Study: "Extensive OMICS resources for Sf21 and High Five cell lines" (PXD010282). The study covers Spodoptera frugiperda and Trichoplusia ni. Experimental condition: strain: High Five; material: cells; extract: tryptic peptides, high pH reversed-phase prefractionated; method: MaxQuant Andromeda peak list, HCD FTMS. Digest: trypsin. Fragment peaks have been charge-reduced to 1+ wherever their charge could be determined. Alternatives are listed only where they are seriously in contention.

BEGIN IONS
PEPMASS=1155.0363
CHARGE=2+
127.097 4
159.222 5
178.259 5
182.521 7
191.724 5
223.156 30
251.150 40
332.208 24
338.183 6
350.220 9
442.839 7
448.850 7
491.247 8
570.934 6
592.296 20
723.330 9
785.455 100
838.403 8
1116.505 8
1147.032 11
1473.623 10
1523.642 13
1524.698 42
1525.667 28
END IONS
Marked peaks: 491.25 (y4) | 592.30 (y5) | 723.33 (y6) | 251.15 (b2) | 350.22 (b3) | 838.40 (b7) | 1473.62 (b12) | 332.21 (b3-H2O) | 223.16 (a2)
Sequence: HLVETEENYTQELMTSEQK
Confidence: probable
Chemical formula: C97H153N25O38S
Theoretical neutral mass: 2308.0529 Da
Explained intensity: 38%
Protein: Thyroid receptor-interacting protein 11-like isoform X1 (LOC113505488, A0A7E5WV30)
Order not fixed by the main ion series: H1-L2, E4-E7, N8-E12, S16-K19